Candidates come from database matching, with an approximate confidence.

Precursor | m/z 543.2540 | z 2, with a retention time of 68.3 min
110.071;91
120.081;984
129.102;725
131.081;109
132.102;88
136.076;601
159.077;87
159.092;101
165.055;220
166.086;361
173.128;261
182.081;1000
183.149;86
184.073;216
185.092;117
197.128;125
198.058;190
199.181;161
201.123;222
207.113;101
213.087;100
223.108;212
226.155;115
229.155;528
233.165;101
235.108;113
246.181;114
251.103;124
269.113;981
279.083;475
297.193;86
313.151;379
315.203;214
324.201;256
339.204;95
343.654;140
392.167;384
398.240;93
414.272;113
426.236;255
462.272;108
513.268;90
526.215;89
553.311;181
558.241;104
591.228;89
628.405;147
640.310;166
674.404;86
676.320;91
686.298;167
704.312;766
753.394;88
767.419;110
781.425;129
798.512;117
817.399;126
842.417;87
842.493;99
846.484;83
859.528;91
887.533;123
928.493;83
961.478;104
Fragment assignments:
- imm Y, 136.076
- y1, 182.081
- y2-H2O, 251.103
- y2, 269.113
- b2, 279.083
- internal-PSQ, 313.151
- b3, 392.167
- internal-IPSQ, 426.236
- internal-PSQIS, 513.268
- b5-H2O, 558.241
- b6-CH4SO, 640.310
- a6, 676.320
- b6-H2O, 686.298
- b6, 704.312
- b7-CH4SO, 753.394
- b7, 817.399
Match: M[+15.9949]MIPSQISY
Conf.: 0.55
Also possible: MM[+15.9949]IPSQISY (0.45)
Positional isomers that this scan does not fully resolve.

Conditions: The specimen is from Homo sapiens. Experimental condition: extract: HLA-I bound peptides (immunoprecipitation). Digestion protocol: none (no protease). Spectra were acquired by HCD fragmentation; the instrument was Orbitrap Fusion Lumos.